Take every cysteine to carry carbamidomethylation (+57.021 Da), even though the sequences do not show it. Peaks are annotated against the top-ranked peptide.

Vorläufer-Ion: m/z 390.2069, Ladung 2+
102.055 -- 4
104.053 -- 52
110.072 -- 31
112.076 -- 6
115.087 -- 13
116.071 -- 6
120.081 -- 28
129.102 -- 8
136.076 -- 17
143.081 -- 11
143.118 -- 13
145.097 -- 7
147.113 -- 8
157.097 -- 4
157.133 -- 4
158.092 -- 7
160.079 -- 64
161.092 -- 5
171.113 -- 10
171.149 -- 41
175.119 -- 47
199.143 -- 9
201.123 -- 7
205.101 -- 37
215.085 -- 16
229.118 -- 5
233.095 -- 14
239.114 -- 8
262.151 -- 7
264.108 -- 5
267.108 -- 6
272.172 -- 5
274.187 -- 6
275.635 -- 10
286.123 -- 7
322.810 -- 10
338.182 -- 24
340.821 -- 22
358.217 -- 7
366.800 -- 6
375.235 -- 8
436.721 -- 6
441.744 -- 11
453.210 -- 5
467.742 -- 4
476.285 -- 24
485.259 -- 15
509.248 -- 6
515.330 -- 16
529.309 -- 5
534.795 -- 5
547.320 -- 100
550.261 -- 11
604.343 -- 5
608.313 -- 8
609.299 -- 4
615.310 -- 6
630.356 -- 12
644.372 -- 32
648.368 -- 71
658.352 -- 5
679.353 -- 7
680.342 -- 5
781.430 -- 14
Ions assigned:
* 175.119 = y1+
* 262.151 = y2+
* 375.235 = y3+
* 476.285 = y4+
* 547.320 = y5+
* 648.368 = y6+
* 233.095 = b2+
* 158.092 = y1-NH3+
* 529.309 = y5-H2O+
* 630.356 = y6-H2O+
* 215.085 = b2-H2O+
* 286.123 = b3-H2O+
* 205.101 = a2+
* 201.123 = int LS
* 104.053 = imm(M)
Suggested sequence: MTATLSR (0.99)
Formula: C31H58N10O11S; Precursor error: -1.9 ppm; Cleavages seen: 6 of 6; Neutral mass: 778.399 Da; Residues whose order the peaks leave open: none

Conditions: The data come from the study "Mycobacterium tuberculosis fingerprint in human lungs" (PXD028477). Species in the dataset: Homo sapiens and Mycobacterium tuberculosis H37Rv. Experimental condition: material: exhaled breath condensate; extract: total protein, trypsin digest. Digestion of the proteins employed trypsin. Mass spectrometer: Q Exactive HF-X.